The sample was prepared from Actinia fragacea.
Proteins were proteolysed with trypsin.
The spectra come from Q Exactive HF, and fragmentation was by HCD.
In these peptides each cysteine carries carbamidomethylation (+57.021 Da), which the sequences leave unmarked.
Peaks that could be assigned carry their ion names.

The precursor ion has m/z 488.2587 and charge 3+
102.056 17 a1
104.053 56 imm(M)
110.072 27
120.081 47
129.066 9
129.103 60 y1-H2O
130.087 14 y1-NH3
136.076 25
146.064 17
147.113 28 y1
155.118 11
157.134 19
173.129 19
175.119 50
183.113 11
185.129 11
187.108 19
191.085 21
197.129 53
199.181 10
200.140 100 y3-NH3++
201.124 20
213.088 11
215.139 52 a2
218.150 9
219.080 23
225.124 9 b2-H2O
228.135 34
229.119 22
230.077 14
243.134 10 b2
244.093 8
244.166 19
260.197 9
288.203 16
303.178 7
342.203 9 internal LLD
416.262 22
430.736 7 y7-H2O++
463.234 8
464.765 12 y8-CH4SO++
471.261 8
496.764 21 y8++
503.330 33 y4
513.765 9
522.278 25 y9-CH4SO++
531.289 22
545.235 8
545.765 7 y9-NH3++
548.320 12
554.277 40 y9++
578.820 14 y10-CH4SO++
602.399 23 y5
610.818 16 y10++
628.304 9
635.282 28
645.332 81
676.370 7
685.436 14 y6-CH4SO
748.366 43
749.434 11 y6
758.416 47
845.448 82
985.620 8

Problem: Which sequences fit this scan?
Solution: ELLDNEM[Oxidation]VSLRK
Probability: 99%

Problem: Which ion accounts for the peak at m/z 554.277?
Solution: For m/z 554.277, the assignment is y9++: the last 9 residues (DNEMVSLRK), charge 2+.

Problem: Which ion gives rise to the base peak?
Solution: It is y3-NH3++ at m/z 200.140: the last 3 residues (LRK), charge 2+ after loss of ammonia.

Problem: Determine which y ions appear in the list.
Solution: y1, y4, y5, y6, y8, y9 and y10.